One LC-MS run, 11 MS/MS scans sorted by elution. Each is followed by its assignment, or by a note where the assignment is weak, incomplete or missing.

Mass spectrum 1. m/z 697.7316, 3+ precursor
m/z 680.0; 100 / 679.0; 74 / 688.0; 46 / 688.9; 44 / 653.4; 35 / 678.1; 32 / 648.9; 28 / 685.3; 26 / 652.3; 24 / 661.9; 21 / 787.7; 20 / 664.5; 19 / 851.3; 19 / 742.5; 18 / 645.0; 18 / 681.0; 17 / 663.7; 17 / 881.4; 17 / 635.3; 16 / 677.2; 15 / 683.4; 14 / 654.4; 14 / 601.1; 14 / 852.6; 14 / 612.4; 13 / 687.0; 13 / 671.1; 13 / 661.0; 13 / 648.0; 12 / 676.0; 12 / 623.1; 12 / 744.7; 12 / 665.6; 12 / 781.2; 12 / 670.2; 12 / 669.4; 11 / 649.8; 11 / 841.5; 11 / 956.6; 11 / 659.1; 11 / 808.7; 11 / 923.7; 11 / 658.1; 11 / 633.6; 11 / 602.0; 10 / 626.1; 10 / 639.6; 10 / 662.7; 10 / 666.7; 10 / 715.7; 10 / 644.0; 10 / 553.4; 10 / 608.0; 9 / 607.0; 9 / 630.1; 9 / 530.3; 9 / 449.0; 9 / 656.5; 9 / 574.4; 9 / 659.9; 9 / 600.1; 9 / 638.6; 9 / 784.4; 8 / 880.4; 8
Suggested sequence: SGGGASVGTKPVPAAAKPAAVAPK with an M+2 precursor
Posterior probability: 70%
Competing matches: -
Measured neutral mass: 2090.173 Da (M+2 peak)
Fragment ions: 653.4 y7, 852.6 y9, 787.7 y17(2+), 923.7 y10 or b22(2+), 654.4 y7 M+1

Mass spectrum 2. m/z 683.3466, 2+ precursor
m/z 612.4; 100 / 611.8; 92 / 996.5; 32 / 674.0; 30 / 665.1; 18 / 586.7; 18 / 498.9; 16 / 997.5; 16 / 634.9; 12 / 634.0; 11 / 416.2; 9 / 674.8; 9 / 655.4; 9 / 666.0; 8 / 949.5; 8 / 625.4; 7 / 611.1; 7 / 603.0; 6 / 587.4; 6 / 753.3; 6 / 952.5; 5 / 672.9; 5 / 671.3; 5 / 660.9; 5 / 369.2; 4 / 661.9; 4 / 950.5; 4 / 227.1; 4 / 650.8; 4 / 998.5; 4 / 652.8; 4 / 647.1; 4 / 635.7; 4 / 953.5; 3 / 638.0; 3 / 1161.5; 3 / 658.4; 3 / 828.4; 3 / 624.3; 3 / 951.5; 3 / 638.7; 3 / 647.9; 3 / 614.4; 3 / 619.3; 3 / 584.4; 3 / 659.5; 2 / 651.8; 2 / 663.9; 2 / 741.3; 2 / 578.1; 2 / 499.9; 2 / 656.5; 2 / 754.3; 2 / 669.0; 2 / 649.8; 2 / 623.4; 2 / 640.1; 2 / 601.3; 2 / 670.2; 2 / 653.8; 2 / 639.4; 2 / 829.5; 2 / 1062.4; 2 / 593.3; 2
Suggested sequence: AAPEPASEPVPSGR with an M+1 precursor
Posterior probability: 99%
Competing matches: -
Chemical formula: C58H93N17O21
Share of listed intensity explained: 60%
Cleavages seen: 6 of 13
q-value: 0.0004
Measured neutral mass: 1364.679 Da (M+1 peak)
Fragment ions: 416.2 y4, 612.4 y6, 741.3 y7, 828.4 y8, 996.5 y10, 498.9 y10(2+), 611.8 y12(2+), 369.2 b4, 624.3 b7, 753.3 b8, 949.5 b10, 674.0 precursor-H2O(2+), 754.3 b8 M+1, 829.5 y8 M+1, 950.5 b10 M+1, 997.5 y10 M+1

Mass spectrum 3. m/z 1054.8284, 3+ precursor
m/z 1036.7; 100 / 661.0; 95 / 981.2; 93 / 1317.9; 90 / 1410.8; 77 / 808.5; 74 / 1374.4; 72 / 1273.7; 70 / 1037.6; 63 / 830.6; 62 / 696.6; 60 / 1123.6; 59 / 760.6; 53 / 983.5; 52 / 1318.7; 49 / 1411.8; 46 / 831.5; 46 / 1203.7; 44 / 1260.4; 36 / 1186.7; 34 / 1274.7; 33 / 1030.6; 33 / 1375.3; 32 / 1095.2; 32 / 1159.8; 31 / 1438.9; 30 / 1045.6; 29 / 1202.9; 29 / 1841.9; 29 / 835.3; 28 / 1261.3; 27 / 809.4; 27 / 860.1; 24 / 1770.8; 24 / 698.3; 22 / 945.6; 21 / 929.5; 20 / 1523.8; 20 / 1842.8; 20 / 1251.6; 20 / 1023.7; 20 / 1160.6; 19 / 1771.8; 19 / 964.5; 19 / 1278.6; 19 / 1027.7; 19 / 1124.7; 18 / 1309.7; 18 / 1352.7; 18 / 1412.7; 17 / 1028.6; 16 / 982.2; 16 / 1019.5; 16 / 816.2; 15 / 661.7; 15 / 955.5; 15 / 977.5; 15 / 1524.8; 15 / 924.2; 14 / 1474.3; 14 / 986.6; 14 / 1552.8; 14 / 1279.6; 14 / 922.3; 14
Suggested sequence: DVAELDNSEEVNQAQGAAPSEQAPPTTHQK with an M+1 precursor
Posterior probability: 98%
Competing matches: -
Chemical formula: C130H205N39O53
Share of listed intensity explained: 45%
Cleavages seen: 17 of 29
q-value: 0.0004
Measured neutral mass: 3161.463 Da (M+1 peak)
Fragment ions: 808.5 y7, 661.0 y12(2+), 696.6 y13(2+), 760.6 y15(2+), 860.1 y17(2+), 924.2 y18(2+), 981.2 y19(2+), 1030.6 y20(2+), 1095.2 y21(2+), 1159.8 y22(2+), 1202.9 y23(2+), 1260.4 y24(2+), 1317.9 y25(2+), 1374.4 y26(2+), 1438.9 y27(2+), 1474.3 y28(2+), 983.5 y28(3+), 1523.8 y29(2+), 1770.8 b17, 1841.9 b18, 955.5 b9-H2O, 809.4 y7 M+1, 1771.8 b17 M+1, 1842.8 b18 M+1

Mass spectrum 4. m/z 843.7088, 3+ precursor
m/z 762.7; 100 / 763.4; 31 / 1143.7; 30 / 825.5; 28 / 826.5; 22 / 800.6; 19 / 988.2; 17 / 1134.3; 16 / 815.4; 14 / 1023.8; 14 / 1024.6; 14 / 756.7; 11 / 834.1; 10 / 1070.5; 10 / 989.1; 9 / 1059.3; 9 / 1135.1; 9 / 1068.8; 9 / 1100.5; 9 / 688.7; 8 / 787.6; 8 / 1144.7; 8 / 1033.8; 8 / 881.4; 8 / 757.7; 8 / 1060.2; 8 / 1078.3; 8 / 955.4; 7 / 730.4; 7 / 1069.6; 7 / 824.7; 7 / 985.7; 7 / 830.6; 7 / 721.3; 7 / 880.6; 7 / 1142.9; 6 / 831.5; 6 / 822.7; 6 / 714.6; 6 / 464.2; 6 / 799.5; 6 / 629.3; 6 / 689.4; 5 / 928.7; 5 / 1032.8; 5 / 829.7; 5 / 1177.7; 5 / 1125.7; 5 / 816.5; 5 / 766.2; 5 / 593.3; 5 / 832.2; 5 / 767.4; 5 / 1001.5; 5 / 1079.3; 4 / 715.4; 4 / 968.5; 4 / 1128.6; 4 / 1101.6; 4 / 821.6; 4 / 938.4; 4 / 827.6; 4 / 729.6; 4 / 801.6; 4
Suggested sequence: KLTAQMQEAVGDDADSM[+15.9949]QEAMSR with an M+1 precursor
Posterior probability: 99%
Competing matches: -
Chemical formula: C99H166N30O41S3
Share of listed intensity explained: 15%
Cleavages seen: 10 of 22
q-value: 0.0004
Measured neutral mass: 2528.105 Da (M+1 peak)
Fragment ions: 464.2 y4, 593.3 y5, 721.3 y6, 955.4 y8, 1070.5 y9, 1001.5 b9, 1100.5 b10, 787.6 b15(2+), 968.5 b18(2+), 1068.8 b20(2+), 1134.3 b21(2+), 1177.7 b22(2+), 1101.6 b10 M+1

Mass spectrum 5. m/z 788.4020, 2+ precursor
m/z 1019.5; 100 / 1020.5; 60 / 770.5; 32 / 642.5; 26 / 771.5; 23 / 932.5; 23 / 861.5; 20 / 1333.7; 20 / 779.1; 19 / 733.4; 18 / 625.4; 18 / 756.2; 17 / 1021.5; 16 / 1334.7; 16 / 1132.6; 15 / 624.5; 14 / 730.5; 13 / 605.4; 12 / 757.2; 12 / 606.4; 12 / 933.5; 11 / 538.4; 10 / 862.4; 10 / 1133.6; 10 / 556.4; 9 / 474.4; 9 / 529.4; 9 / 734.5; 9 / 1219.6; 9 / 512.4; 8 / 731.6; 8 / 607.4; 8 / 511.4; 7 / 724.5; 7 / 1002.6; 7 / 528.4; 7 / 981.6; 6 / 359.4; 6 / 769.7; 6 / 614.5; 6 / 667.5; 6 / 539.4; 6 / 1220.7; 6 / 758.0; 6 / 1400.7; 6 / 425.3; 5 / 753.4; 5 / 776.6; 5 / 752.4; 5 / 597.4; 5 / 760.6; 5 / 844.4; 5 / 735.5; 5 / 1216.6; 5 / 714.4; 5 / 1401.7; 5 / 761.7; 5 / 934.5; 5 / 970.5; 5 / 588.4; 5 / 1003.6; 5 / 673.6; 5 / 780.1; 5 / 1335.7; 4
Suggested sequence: LQNSISAQQMDALR with an M+1 precursor
Posterior probability: 99%
Competing matches: -
Chemical formula: C64H111N21O23S
Share of listed intensity explained: 61%
Cleavages seen: 11 of 13
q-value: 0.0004
Measured neutral mass: 1574.789 Da (M+1 peak)
Fragment ions: 359.4 y3, 474.4 y4, 605.4 y5, 733.4 y6, 861.5 y7, 932.5 y8, 1019.5 y9, 1132.6 y10, 1219.6 y11, 1333.7 y12, 667.5 y12(2+), 556.4 b5, 714.4 b7, 970.5 b9, 1216.6 b11, 1400.7 b13, 844.4 y7-NH3, 1002.6 y9-NH3, 425.3 b4-H2O, 538.4 b5-H2O, 625.4 b6-H2O, 528.4 a5, 779.1 precursor-H2O(2+), 734.5 y6 M+1, 862.4 y7 M+1, 933.5 y8 M+1, 1003.6 y9-NH3 M+1, 1020.5 y9 M+1, 1133.6 y10 M+1, 1220.7 y11 M+1, 1334.7 y12 M+1, 1401.7 b13 M+1

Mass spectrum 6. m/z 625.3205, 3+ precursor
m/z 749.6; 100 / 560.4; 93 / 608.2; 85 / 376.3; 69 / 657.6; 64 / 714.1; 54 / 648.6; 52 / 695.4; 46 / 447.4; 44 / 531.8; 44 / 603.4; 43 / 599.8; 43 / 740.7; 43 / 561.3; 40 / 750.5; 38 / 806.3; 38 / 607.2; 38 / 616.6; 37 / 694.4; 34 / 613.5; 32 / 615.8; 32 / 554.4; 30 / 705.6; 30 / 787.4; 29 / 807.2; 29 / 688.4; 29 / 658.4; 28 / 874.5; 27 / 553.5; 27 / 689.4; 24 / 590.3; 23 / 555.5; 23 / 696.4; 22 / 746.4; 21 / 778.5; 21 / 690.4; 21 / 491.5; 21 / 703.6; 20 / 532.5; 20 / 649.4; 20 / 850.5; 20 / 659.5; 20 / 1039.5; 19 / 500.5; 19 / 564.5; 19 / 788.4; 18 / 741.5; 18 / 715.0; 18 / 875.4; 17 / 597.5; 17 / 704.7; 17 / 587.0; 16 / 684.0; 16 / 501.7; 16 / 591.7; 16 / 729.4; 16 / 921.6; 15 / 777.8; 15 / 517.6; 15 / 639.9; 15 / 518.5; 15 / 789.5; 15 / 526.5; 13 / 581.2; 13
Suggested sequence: THVMMANTLQSVLAGGSR with an M+1 precursor
Posterior probability: 99%
Competing matches: -
Chemical formula: C77H133N25O25S2
Share of listed intensity explained: 37%
Cleavages seen: 7 of 17
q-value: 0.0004
Measured neutral mass: 1872.940 Da (M+1 peak)
Fragment ions: 376.3 y4, 447.4 y5, 560.4 y6, 746.4 y8, 874.5 y9, 500.5 b9(2+), 564.5 b10(2+), 608.2 b11(2+), 657.6 b12(2+), 714.1 b13(2+), 749.6 b14(2+), 806.3 b16(2+), 729.4 y8-NH3, 561.3 y6 M+1, 875.4 y9 M+1

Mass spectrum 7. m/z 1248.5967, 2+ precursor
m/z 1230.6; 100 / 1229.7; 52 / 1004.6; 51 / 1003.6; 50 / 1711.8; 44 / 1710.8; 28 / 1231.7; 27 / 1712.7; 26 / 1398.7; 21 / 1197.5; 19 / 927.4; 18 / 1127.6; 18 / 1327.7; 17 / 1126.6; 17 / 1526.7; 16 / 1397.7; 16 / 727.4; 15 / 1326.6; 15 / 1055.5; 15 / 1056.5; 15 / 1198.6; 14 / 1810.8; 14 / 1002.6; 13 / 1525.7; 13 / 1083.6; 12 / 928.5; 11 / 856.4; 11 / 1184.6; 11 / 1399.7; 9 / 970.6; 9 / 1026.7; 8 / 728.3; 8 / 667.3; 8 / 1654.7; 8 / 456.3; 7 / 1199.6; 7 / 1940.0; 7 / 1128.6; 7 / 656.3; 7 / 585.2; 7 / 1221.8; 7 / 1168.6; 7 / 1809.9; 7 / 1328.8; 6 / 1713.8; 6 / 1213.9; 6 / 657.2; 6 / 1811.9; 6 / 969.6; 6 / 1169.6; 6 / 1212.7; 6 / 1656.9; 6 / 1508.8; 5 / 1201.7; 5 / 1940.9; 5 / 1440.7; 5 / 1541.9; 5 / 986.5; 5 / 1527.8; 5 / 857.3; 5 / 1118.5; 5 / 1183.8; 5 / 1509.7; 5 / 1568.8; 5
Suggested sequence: EAELLEVGQQ[+0.9840]AEAAQAEAAEGHSR with an M+1 precursor
Posterior probability: 65%
Competing matches: EAELLEVGQQAEAAQ[+0.9840]AEAAEGHSR with an M+1 precursor (prob. 15%); EAELLEVGQ[+0.9840]QAEAAQAEAAEGHSR with an M+1 precursor (prob. 5%)
Measured neutral mass: 2495.179 Da (M+1 peak)
Fragment ions (top candidate): 456.3 y4, 585.2 y5, 656.3 y6, 727.4 y7, 856.4 y8, 927.4 y9, 1055.5 y10, 1126.6 y11, 1197.5 y12, 1326.6 y13, 1397.7 y14, 1526.7 y15, 1654.7 y16, 1711.8 y17, 1810.8 y18, 1940.0 y19, 970.6 y19(2+), 1083.6 y21(2+), 1183.8 y23(2+), 969.6 b9, 1169.6 b11, 1440.7 b14, 1568.8 b15, 1508.8 y15-H2O, 667.3 b6-H2O, 728.3 y7 M+1, 857.3 y8 M+1, 928.5 y9 M+1, 1198.6 y12 M+1, 1527.8 y15 M+1, 1712.7 y17 M+1, 1940.9 y19 M+1

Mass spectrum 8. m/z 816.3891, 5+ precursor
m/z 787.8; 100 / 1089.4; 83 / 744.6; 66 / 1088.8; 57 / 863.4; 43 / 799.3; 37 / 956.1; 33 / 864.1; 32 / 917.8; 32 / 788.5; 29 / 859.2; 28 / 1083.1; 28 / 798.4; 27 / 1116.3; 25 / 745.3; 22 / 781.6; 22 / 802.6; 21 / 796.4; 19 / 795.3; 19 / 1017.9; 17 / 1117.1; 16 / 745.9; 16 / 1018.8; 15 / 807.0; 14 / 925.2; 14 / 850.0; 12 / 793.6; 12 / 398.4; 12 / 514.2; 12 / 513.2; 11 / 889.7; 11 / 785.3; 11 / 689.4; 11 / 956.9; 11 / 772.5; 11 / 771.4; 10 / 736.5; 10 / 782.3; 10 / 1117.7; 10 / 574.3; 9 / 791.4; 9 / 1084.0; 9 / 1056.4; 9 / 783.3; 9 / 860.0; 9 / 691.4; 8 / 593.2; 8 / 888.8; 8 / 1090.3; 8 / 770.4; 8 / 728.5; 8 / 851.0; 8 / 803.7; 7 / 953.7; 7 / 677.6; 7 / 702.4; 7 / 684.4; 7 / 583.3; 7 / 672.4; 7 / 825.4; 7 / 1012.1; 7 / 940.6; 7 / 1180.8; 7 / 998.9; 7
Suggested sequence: HYPGQTEPDGEDYNIEPVEEGPRPFFC[+57.0215]LLDTGLKR with an M+2 precursor
Posterior probability: 95%
Competing matches: -
Chemical formula: C181H267N47O59S
Share of listed intensity explained: 50%
Cleavages seen: 15 of 34
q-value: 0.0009
Measured neutral mass: 4076.909 Da (M+2 peak)
Fragment ions: 574.3 y5, 689.4 y6, 953.7 y16(2+), 1116.3 y19(2+), 744.6 y19(3+), 1180.8 y20(2+), 787.8 y20(3+), 825.4 y21(3+), 863.4 y22(3+), 917.8 y23(3+), 956.1 y24(3+), 998.9 y25(3+), 1056.4 y27(3+), 1088.8 y28(3+), 583.3 b5, 684.4 b6, 513.2 b9(2+), 745.3 b13(2+), 859.2 b15(2+), 672.4 y6-NH3, 795.3 b7-H2O, 796.4 b7-NH3, 785.3 a7 or y7-NH3, 802.6 y7 or b14(2+), 1017.9 y17(2+) or y26(3+)

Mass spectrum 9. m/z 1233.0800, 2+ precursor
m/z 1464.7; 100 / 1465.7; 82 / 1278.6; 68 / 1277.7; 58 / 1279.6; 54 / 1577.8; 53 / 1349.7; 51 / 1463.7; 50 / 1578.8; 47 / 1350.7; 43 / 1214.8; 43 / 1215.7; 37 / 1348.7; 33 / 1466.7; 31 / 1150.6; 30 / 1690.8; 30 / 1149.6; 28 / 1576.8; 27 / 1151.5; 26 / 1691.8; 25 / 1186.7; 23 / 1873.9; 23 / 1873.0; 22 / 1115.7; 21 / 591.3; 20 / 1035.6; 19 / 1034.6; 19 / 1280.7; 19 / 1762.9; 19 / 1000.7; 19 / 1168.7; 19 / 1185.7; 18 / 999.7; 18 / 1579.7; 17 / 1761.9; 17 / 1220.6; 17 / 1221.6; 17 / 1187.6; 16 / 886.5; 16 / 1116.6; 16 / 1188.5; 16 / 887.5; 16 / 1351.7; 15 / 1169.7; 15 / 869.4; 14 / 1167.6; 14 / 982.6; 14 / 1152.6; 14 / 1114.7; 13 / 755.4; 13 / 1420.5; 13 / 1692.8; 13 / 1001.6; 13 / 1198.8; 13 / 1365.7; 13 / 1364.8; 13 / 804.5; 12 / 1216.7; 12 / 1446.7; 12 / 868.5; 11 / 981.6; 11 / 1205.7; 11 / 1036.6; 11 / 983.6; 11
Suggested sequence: SALAAC[+57.0215]QALLDAGADTEN[+0.9840]VDLMGR with an M+2 precursor
Posterior probability: 90%
Competing matches: -
Chemical formula: C100H167N29O39S2
Share of listed intensity explained: 58%
Cleavages seen: 10 of 23
Measured neutral mass: 2464.145 Da (M+2 peak)
Fragment ions: 591.3 y5, 1035.6 y9, 1150.6 y10, 1221.6 y11, 1278.6 y12, 1349.7 y13, 1464.7 y14, 1577.8 y15, 1690.8 y16, 1761.9 y17, 886.5 b9, 999.7 b10, 1114.7 b11, 1185.7 b12, 1873.0 b19, 755.4 b8-H2O, 868.5 b9-H2O, 869.4 b9-NH3, 981.6 b10-H2O, 982.6 b10-NH3, 1167.6 b12-H2O, 1168.7 b12-NH3, 1036.6 y9 M+1, 1151.5 y10 M+1, 1169.7 b12-NH3 M+1, 1279.6 y12 M+1, 1350.7 y13 M+1, 1465.7 y14 M+1, 1578.8 y15 M+1, 1691.8 y16 M+1, 1762.9 y17 M+1, 1873.9 b19 M+1

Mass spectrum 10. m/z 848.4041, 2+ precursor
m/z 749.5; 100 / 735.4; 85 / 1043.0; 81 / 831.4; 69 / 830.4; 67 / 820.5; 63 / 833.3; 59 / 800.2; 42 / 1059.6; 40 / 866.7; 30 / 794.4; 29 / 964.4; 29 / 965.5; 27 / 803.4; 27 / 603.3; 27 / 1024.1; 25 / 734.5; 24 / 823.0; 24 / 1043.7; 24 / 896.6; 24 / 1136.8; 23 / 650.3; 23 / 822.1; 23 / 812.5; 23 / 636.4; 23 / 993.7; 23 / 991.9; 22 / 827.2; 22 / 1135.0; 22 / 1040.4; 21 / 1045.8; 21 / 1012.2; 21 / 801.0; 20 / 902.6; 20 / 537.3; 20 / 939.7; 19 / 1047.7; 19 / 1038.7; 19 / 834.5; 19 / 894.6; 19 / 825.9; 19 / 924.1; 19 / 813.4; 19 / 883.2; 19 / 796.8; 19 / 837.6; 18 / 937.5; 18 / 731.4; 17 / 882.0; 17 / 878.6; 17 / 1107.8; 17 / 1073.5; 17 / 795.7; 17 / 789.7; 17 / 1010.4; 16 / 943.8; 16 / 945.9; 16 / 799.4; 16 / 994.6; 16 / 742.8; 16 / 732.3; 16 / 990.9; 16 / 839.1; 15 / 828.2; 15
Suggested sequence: VGDLMDVMVMGVADGGK with an M+2 precursor
Posterior probability: 55%
Competing matches: -
Measured neutral mass: 1694.794 Da (M+2 peak)
Fragment ions: 734.5 y8, 833.3 y9, 964.4 y10, 1073.5 b10-H2O, 603.3 y7 or a6, 834.5 y9 M+1

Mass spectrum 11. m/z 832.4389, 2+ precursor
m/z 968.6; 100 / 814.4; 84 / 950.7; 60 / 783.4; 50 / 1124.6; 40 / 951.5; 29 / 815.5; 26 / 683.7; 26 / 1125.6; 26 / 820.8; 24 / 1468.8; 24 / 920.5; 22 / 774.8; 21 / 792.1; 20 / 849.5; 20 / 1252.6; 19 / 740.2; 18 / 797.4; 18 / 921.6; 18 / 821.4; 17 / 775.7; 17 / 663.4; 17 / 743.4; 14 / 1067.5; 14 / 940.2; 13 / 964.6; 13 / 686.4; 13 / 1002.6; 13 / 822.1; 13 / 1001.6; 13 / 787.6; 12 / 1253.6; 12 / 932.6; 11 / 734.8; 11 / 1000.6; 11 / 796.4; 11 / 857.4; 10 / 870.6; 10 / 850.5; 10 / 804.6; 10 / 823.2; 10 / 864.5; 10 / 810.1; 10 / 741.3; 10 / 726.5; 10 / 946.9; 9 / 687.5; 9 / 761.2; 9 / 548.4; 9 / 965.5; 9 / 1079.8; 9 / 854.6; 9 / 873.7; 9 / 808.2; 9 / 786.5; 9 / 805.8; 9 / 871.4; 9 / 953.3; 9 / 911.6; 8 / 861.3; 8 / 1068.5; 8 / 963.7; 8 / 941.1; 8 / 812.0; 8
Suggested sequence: AILLQGFAWDSWQK with an M+1 precursor
Posterior probability: 99%
Competing matches: -
Chemical formula: C80H115N19O20
Share of listed intensity explained: 30%
Cleavages seen: 7 of 13
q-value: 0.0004
Measured neutral mass: 1662.863 Da (M+1 peak)
Fragment ions: 548.4 y4, 663.4 y5, 849.5 y6, 920.5 y7, 1067.5 y8, 1124.6 y9, 1252.6 y10, 743.4 b7, 814.4 b8, 1000.6 b9, 726.5 b7-NH3, 815.5 b8 M+1, 850.5 y6 M+1, 1068.5 y8 M+1, 1125.6 y9 M+1, 1253.6 y10 M+1

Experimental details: The sample was prepared from Chlamydomonas reinhardtii. Co-fractionation mass spectrometry (CF-MS) of Chlamydomonas reinhardtii native protein extracts, used to find conserved plant protein complexes. Whole-organism extract of strain UTEX 90 was separated by size exclusion and by ion exchange chromatography. An attempted nuclear extract of the cell-wall-less strain UTEX 2337 was separated by size exclusion. Each fraction was analysed by LC-MS/MS. Sample conditions: run type: fraction series; material: whole cells; fraction: 50. Protease: trypsin. Fragmentation type: CID. Fragment tolerance: 0.5 m/z.